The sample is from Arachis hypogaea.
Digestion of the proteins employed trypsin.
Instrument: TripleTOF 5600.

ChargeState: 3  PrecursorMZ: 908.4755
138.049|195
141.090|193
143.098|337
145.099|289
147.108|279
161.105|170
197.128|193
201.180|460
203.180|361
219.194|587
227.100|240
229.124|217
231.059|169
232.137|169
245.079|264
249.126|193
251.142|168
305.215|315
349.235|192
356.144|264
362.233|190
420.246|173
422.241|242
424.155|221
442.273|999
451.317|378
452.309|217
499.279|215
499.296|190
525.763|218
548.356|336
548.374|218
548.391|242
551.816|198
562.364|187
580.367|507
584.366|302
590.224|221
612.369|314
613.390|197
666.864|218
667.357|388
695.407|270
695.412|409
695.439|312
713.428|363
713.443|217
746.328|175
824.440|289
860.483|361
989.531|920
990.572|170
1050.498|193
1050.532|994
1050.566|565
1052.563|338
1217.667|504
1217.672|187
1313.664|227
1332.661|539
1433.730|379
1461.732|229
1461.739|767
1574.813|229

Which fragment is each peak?
305.215	cleaved tag
442.273	b1
451.317	y1
499.296	b2
525.763	y6²⁺
551.816	b7²⁺
562.364	y2-H2O
580.367	y2
612.369	b3
695.412	b4-H2O
713.428	b4
824.440	y4
860.483	b5
989.531	b6
1050.532	y6
1217.667	b8
1332.661	b9
1433.730	a10
1461.732	b10
1574.813	b11

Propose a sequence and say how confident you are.
(itraq8)-HGITFELDDELVPEEDEK(itraq8)
Certainty: 99%
Other possibilities: none close

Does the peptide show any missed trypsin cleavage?
Count: 0.

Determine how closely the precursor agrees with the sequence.
Referenced to the computed m/z of 908.4672, the error is +9.1 ppm.

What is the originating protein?
26S proteasome non-ATPase regulatory subunit 2 homolog (Ahy_A03g015199, A0A445E060), residues 293 to 310.

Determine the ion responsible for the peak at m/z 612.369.
Peak m/z 612.369 -> b3: the first 3 residues (HGI), charge 1+.